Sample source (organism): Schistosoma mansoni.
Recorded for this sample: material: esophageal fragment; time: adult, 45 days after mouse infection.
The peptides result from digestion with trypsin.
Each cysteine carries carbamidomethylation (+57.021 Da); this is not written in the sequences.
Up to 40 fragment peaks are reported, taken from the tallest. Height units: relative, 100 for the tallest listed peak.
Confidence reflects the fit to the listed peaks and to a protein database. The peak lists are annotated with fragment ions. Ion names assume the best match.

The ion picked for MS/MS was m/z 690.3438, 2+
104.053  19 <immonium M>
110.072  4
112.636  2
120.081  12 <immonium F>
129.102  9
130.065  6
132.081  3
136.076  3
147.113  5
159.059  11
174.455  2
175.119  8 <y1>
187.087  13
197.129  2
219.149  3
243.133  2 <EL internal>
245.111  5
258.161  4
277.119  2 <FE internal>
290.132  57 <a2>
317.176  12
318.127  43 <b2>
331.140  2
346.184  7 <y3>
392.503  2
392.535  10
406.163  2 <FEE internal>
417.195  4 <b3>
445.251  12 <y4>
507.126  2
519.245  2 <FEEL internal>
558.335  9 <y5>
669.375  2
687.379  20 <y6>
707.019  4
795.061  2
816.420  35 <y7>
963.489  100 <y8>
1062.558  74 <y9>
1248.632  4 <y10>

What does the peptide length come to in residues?
A total of 11 residues.

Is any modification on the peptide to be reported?
None.

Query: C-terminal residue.
Residue: arginine (R).

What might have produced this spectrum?
MWVFEELVNGR
Estimated probability: 0.99

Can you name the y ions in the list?
y1, y3, y4, y5, y6, y7, y8, y9 and y10.

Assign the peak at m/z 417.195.
The peak at m/z 417.195 comes from b3, that is, the first 3 residues (MWV), charge 1+.